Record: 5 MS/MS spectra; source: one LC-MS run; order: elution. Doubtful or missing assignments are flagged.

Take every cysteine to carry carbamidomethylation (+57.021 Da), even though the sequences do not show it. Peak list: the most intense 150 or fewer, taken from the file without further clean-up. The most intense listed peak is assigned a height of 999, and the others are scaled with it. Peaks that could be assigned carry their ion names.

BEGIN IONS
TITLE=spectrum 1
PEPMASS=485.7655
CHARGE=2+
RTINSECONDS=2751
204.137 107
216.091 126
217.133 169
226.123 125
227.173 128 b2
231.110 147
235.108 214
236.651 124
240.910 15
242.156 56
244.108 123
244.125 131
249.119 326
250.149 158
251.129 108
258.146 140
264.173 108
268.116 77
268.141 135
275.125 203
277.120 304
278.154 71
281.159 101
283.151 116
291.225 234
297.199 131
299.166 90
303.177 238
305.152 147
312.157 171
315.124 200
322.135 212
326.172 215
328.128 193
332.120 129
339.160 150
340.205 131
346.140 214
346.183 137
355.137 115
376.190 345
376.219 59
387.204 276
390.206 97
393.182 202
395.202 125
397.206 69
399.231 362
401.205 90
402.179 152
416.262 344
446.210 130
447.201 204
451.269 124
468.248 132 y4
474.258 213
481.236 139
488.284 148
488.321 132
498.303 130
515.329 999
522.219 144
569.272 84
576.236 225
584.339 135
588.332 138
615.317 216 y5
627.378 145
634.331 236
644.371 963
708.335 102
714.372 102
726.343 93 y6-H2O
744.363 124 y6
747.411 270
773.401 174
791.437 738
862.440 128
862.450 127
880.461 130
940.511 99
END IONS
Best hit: LIEFSFSK (prob. 0.60)
Precursor neutral mass: 969.516 Da

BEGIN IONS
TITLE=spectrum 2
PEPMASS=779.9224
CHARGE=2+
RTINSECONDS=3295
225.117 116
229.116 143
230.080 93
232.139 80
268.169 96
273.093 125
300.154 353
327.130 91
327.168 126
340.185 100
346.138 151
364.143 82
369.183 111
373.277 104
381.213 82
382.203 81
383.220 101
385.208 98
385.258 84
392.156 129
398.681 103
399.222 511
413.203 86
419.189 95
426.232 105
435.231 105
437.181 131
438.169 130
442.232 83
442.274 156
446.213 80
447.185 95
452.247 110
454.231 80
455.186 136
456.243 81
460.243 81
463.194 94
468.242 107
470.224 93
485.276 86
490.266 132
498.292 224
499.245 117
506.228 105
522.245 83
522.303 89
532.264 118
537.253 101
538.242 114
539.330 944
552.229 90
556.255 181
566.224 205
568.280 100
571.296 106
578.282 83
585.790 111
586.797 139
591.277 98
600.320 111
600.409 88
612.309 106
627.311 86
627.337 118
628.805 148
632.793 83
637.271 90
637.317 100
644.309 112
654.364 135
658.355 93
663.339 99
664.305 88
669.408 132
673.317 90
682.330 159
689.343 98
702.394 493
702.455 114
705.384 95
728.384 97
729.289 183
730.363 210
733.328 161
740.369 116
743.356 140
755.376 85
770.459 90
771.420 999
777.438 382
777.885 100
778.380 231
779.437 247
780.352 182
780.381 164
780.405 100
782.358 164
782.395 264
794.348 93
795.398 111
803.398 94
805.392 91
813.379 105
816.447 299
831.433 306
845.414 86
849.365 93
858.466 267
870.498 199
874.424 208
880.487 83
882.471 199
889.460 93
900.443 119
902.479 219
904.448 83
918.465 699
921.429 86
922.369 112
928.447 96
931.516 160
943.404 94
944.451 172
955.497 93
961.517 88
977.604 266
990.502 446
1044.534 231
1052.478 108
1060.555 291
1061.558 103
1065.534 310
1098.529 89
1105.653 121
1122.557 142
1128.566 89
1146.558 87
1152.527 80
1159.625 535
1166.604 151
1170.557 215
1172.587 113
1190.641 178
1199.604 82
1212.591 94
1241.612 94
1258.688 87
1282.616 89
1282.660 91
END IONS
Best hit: not identified
Precursor neutral mass: 1557.830 Da

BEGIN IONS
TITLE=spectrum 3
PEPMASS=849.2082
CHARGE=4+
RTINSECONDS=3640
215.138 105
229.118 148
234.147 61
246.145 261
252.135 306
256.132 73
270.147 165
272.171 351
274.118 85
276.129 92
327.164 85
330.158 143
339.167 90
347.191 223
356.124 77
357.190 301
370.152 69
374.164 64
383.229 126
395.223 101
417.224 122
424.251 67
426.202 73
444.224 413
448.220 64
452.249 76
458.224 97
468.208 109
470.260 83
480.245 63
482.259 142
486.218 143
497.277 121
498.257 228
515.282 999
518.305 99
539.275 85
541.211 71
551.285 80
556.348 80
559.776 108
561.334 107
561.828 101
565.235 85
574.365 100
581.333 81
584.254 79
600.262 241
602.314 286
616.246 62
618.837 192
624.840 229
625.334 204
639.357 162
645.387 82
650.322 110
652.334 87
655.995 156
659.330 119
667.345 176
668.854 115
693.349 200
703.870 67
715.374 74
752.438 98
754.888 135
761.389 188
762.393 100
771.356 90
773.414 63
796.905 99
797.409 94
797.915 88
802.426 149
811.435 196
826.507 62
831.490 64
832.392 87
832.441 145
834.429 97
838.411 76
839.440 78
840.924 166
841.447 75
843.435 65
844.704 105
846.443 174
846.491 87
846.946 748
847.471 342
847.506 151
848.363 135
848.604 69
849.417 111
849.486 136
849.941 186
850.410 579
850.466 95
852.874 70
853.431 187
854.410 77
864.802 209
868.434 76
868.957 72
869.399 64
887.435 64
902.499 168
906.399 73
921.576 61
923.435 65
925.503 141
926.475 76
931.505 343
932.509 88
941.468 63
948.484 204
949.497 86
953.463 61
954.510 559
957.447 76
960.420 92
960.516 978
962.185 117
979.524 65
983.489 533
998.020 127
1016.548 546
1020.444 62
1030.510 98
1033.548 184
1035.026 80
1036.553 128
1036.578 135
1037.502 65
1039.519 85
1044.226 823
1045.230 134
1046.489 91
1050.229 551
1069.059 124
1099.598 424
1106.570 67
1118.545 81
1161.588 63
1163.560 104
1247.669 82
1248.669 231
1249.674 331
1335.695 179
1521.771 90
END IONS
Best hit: not identified
Precursor neutral mass: 3392.804 Da

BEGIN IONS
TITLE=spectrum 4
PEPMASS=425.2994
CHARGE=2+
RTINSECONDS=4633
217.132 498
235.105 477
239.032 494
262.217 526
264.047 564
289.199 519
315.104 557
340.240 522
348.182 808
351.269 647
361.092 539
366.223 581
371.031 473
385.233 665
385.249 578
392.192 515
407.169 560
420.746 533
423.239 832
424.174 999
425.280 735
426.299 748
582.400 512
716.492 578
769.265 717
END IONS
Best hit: no confident match
Precursor neutral mass: 848.584 Da

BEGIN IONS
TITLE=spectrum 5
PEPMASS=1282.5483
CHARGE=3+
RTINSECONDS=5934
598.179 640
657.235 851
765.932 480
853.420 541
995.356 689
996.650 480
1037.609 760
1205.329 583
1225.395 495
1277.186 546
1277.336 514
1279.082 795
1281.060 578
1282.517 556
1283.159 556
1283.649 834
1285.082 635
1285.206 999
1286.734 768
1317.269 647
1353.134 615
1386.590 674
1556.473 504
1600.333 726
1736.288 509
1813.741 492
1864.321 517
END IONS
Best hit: none found
Precursor neutral mass: 3844.623 Da

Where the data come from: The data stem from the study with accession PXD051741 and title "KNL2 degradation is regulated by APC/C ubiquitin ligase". Sample from Arabidopsis thaliana. Recorded for this sample: extract: IgG bead affinity purification, in-gel tryptic digest. Digestion of the proteins employed trypsin. Data acquired on maXis.